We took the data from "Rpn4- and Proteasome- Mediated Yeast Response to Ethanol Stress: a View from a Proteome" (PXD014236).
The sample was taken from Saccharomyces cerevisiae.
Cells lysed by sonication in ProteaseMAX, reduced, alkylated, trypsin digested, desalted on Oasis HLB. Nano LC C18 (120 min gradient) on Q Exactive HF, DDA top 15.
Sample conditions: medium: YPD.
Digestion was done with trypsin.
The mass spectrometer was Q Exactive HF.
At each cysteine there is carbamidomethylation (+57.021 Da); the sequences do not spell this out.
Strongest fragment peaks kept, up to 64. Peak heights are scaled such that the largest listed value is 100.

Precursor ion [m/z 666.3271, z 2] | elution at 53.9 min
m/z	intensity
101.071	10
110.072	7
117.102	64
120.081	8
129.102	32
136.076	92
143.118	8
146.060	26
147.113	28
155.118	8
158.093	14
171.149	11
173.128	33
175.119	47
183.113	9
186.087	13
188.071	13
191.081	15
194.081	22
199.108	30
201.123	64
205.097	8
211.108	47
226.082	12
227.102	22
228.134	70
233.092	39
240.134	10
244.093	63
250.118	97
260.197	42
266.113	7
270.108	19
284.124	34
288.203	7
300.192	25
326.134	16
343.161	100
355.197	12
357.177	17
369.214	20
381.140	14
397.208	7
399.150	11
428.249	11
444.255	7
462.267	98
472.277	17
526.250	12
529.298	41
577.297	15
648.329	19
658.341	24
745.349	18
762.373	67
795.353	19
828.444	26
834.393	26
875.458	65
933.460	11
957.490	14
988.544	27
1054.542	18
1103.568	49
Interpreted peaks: 147.113 y1 +K; 260.197 y2 +I; 472.277 y4 +PD; 529.298 y5 +G; 658.341 y6 +E; 828.444 y8 +GI; 957.490 y9 +E; 1054.542 y10 +P; 129.102 y1-H2O; 250.118 a2; 266.113 internal PEG-H2O; 270.108 internal GPD; 284.124 internal PEG; 357.177 internal GIEG; 397.208 internal PEGI; 399.150 internal EGPD; 526.250 internal PEGIE; 136.076 immonium Y
Putative peptide: NYPEGIEGPDIK (almost certain)
Modifications: none
Error: -0.6 ppm
Explained intensity: 29%
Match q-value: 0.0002
Organism: Saccharomyces cerevisiae
Observed mass: 1330.640 Da
Order taken from the database: N1-Y2, G5-I6, P9-D10